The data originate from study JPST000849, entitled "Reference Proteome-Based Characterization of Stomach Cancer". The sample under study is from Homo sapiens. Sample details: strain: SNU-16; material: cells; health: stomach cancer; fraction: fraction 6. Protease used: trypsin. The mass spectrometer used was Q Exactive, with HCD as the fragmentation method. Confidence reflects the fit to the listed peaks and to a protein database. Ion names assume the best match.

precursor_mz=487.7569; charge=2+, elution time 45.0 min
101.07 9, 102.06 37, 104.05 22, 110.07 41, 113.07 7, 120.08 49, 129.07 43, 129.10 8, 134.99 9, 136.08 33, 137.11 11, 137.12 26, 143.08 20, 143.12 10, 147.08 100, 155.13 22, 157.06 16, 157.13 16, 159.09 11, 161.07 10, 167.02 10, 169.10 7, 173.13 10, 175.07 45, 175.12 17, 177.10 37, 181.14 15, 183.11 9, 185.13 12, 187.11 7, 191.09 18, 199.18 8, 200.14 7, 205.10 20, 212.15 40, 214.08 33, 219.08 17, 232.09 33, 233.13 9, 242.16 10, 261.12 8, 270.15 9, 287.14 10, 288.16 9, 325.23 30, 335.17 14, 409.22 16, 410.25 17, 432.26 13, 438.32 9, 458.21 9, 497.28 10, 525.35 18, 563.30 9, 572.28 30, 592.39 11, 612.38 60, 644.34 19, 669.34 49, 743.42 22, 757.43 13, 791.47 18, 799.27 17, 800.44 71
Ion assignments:
155.13	y1
212.15	y2
325.23	y3
438.32	y4
525.35	y5
612.38	y6
743.42	y7
800.44	y8
175.07	b2
232.09	b3
137.12	y1-H2O
157.06	b2-H2O
214.08	b3-H2O
147.08	a2
270.15	SSL-H2O internal
288.16	SSL internal
104.05	M immonium
Likeliest peptide: SSGMSSLLGK(+8.01)
Estimated probability: 99%
Could also be: none close
Modifications: a heavy SILAC label on K10; Monoisotopic mass: 973.4994 Da; Mass error: -0.1 ppm; Cleavages seen: 8 of 9; From protein: Craniofacial development protein 1 (CFDP1, Q9UEE9); Position in protein: 221-230; Protein's organism: Homo sapiens; Stretches of unproven order: none